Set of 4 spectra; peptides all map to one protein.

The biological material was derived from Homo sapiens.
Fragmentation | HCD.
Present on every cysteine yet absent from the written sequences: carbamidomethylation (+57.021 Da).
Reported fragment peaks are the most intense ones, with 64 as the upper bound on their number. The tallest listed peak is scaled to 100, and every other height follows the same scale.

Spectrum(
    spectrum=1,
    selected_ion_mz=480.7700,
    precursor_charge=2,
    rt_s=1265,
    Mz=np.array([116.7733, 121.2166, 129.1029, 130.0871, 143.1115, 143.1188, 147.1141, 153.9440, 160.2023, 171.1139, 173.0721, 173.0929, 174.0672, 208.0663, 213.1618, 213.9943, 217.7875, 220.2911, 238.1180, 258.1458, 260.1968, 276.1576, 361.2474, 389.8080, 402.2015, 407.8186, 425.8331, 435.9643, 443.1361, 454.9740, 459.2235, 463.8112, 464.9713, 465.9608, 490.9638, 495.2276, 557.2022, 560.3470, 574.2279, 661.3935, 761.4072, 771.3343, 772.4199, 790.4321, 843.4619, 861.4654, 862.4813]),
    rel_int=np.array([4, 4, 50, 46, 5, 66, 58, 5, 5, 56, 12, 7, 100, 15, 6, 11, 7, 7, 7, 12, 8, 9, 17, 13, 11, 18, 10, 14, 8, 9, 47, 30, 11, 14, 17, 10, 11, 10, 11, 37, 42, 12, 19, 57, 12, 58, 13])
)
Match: VAETAQTIK
Confidence in the match: strong, 90%
Peak labels:
147.1141	y1
260.1968	y2
361.2474	y3
560.3470	y5
661.3935	y6
790.4321	y7
861.4654	y8
171.1139	b2
129.1029	y1-H2O
130.0871	y1-NH3
772.4199	y7-H2O
843.4619	y8-H2O
143.1188	a2
173.0929	int(TA)
402.2015	int(TAQT)

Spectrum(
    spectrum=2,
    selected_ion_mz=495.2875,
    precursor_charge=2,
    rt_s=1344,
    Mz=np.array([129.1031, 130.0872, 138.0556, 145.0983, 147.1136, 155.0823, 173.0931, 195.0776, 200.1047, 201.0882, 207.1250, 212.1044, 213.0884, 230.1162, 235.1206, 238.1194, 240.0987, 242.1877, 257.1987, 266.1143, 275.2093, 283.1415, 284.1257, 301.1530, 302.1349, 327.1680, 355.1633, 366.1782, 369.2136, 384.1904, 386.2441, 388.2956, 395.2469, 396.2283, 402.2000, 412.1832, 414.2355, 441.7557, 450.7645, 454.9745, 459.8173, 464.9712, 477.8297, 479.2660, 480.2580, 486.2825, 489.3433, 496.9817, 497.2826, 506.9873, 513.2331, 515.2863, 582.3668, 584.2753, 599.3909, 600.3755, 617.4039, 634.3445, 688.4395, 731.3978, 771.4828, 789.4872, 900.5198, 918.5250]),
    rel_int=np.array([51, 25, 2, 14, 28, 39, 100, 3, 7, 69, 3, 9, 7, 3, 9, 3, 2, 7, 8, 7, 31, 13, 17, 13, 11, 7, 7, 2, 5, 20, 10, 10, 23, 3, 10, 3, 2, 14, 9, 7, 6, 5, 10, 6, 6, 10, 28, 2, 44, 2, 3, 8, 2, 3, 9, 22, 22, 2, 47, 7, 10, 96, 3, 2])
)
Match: AETAQTIKK
Confidence in the match: very strong, 99%
Peak labels:
147.1136	y1
275.2093	y2
388.2956	y3
489.3433	y4
617.4039	y5
688.4395	y6
789.4872	y7
395.2469	y7++
918.5250	y8
201.0882	b2
302.1349	b3
129.1031	y1-H2O
130.0872	y1-NH3
257.1987	y2-H2O
599.3909	y5-H2O
600.3755	y5-NH3
771.4828	y7-H2O
386.2441	y7-H2O++
900.5198	y8-H2O
450.7645	y8-H2O++
284.1257	b3-H2O
355.1633	b4-H2O
584.2753	b6-H2O
173.0931	a2
486.2825	prec-H2O++
200.1047	int(AQ)
212.1044	int(QT-H2O)
230.1162	int(QT)
242.1877	int(IK)
283.1415	int(TAQ-H2O)
301.1530	int(TAQ)
402.2000	int(TAQT)
414.2355	int(AQTI)

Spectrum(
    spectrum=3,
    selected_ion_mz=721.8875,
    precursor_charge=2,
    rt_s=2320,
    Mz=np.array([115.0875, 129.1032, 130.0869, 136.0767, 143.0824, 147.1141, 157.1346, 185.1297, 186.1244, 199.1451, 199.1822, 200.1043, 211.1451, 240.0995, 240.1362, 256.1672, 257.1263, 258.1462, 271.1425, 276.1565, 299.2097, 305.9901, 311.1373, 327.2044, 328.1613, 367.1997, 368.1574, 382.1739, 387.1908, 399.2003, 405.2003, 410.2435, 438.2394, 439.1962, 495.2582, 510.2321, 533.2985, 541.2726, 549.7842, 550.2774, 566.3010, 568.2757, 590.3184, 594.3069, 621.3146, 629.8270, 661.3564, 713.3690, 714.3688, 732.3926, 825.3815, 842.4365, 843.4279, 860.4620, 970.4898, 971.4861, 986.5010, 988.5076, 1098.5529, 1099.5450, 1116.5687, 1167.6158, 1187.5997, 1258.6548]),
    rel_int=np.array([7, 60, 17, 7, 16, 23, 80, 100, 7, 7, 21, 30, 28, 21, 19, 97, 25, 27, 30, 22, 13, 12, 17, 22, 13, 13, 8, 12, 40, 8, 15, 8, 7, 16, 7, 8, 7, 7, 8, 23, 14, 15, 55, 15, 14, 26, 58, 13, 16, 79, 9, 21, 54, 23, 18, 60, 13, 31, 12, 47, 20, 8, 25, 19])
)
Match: ALAAQQQAAGKEEK
Confidence in the match: very strong, 99%
Peak labels:
147.1141	y1
276.1565	y2
405.2003	y3
533.2985	y4
590.3184	y5
661.3564	y6
732.3926	y7
860.4620	y8
988.5076	y9
1116.5687	y10
1187.5997	y11
594.3069	y11++
1258.6548	y12
629.8270	y12++
185.1297	b2
256.1672	b3
327.2044	b4
1167.6158	b12
129.1032	y1-H2O
130.0869	y1-NH3
258.1462	y2-H2O
387.1908	y3-H2O
842.4365	y8-H2O
843.4279	y8-NH3
970.4898	y9-H2O
971.4861	y9-NH3
1098.5529	y10-H2O
1099.5450	y10-NH3
549.7842	y10-H2O++
550.2774	y10-NH3++
621.3146	y12-NH3++
438.2394	b5-NH3
566.3010	b6-NH3
157.1346	a2
299.2097	a4
713.3690	prec-NH3++
115.0875	int(AA-CO)
143.0824	int(AA)
186.1244	int(GK)
200.1043	int(AQ)
257.1263	int(QQ)
271.1425	int(AAQ)
328.1613	int(AQQ)
399.2003	int(AAQQ)

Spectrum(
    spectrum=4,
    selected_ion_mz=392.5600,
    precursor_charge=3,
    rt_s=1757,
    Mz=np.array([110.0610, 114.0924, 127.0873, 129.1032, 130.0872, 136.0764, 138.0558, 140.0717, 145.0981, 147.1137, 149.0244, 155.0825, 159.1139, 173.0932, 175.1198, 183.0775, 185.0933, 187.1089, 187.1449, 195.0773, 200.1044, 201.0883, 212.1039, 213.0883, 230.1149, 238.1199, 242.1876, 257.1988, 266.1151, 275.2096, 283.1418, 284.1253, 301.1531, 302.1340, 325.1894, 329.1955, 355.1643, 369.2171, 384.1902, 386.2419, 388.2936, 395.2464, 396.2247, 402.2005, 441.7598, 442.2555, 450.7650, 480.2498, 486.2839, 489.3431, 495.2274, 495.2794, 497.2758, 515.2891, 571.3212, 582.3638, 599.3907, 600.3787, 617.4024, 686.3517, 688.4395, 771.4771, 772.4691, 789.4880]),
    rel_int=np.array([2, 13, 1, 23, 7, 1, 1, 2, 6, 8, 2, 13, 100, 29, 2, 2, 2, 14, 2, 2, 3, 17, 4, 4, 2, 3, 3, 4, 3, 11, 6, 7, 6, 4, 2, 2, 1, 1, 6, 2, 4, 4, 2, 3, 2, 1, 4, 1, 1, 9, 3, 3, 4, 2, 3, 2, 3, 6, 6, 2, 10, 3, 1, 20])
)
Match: SVAETAQTIKK
Confidence in the match: very strong, 99%
Peak labels:
147.1137	y1
275.2096	y2
388.2936	y3
489.3431	y4
617.4024	y5
688.4395	y6
789.4880	y7
395.2464	y7++
187.1089	b2
515.2891	b10++
129.1032	y1-H2O
130.0872	y1-NH3
257.1988	y2-H2O
599.3907	y5-H2O
600.3787	y5-NH3
771.4771	y7-H2O
386.2419	y7-H2O++
450.7650	y8-H2O++
486.2839	y9-H2O++
159.1139	a2
145.0981	int(TA-CO)
155.0825	int(TA-H2O)
173.0932	int(TA)
183.0775	int(AE-H2O)
200.1044	int(AQ)
201.0883	int(AE)
212.1039	int(QT-H2O)
230.1149	int(QT)
242.1876	int(IK)
283.1418	int(TAQ-H2O)
284.1253	int(AET-H2O)
301.1531	int(TAQ)
302.1340	int(AET)
402.2005	int(TAQT)

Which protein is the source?
Synapse-associated protein 1 (SYAP1, Q96A49).

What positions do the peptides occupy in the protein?
SVAETAQTIKK (75-85), VAETAQTIK (76-84), AETAQTIKK (77-85), ALAAQQQAAGKEEK (217-230).

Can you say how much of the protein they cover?
They cover 25 of 352 residues (7%).